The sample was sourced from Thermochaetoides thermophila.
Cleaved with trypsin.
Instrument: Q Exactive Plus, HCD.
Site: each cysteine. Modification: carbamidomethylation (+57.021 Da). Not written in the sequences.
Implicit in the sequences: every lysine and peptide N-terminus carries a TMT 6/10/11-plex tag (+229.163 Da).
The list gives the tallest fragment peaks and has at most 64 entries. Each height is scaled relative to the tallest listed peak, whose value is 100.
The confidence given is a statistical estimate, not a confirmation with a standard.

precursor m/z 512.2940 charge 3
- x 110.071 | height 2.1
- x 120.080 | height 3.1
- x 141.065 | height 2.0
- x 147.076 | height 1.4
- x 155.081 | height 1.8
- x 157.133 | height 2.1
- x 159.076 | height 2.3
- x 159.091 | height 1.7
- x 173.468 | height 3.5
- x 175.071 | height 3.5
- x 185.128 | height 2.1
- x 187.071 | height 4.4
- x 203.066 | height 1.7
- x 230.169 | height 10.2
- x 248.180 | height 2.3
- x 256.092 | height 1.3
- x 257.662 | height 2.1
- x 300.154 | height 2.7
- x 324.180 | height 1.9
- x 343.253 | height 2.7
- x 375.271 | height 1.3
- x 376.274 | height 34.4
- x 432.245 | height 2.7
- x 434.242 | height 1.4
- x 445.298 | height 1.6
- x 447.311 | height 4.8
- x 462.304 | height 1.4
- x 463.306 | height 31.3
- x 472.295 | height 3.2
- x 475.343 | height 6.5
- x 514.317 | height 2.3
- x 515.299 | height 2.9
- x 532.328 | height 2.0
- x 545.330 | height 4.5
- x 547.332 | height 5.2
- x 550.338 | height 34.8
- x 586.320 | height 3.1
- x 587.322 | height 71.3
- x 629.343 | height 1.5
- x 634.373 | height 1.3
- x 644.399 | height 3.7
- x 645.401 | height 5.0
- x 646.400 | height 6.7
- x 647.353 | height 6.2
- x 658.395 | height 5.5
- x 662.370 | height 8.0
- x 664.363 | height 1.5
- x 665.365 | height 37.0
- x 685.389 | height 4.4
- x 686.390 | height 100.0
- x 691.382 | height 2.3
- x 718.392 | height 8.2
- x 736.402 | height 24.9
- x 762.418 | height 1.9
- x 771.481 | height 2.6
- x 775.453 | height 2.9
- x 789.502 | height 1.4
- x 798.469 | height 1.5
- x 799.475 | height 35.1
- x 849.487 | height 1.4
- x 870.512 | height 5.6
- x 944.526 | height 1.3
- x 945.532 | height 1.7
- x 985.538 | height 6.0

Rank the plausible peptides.
LEDVLADSSK 0.99

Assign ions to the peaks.
147.076 (int. SS-CO) | 157.133 (int. LA-CO) | 159.076 (int. AD-CO) | 175.071 (int. SS) | 185.128 (int. LA) | 187.071 (int. AD) | 203.066 (int. DS) | 230.169 (intact tag) | 300.154 (int. LAD) | 324.180 (y4-H2O++) | 343.253 (b1) | 376.274 (y1) | 445.298 (y2-H2O) | 463.306 (y2) | 472.295 (b2) | 532.328 (y3-H2O) | 550.338 (y3) | 587.322 (b3) | 647.353 (y4-H2O) | 658.395 (a4) | 665.365 (y4) | 686.390 (b4) | 718.392 (y5-H2O) | 736.402 (y5) | 771.481 (a5) | 799.475 (b5) | 849.487 (y6) | 870.512 (b6) | 985.538 (b7)